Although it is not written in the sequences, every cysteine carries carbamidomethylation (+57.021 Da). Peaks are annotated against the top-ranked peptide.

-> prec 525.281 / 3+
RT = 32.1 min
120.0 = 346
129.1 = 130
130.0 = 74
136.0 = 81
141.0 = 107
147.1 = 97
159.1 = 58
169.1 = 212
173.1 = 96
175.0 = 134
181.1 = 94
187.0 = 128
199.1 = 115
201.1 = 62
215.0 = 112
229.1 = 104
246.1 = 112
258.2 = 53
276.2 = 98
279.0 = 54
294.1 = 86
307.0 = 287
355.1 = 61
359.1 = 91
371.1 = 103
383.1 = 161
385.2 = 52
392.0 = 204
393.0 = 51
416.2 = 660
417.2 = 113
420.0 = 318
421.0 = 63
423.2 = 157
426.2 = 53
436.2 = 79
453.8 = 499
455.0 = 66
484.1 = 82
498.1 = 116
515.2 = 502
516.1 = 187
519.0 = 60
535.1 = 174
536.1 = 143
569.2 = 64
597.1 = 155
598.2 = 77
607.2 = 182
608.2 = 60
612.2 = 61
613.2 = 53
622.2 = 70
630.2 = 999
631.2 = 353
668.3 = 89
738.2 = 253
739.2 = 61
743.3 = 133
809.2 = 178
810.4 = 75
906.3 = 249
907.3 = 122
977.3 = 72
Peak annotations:
* 120.0 = Imm-F
* 187.0 = a2+
* 215.0 = b2+
* 294.1 = b3-H2O+
* 383.1 = b8++
* 423.2 = y3+
* 453.8 = y8++
* 484.1 = b10++
* 498.1 = a5+
* 536.1 = y4+
* 569.2 = a6+
* 597.1 = b6+
* 598.2 = b6+ M+1
* 607.2 = y5+
* 608.2 = y5+ M+1
* 668.3 = b7+
* 738.2 = y6+
* 739.2 = y6+ M+1
* 809.2 = y7+
* 810.4 = y7+ M+1
* 906.3 = y8+
* 907.3 = y8+ M+1
* 977.3 = y9+
Candidate peptides: {"VDPTLAAPAMALFEK": 0.99}
Formula: C72H116N16O21S
Calculated monoisotopic mass: 1572.8222 Da
Cleavages seen: 8 of 14
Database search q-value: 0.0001
Organism: Drosophila melanogaster
Precursor neutral mass: 1572.821 Da
Order not shown by the fragments: V1-D2, P3-A6, F13-K15

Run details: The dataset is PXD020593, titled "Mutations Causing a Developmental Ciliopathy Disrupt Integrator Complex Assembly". Species in the dataset: Drosophila melanogaster and Homo sapiens. Sample conditions: strain: S2. The protease used was trypsin. Recorded on Orbitrap Fusion. Fragment m/z values are accurate only to about 0.5.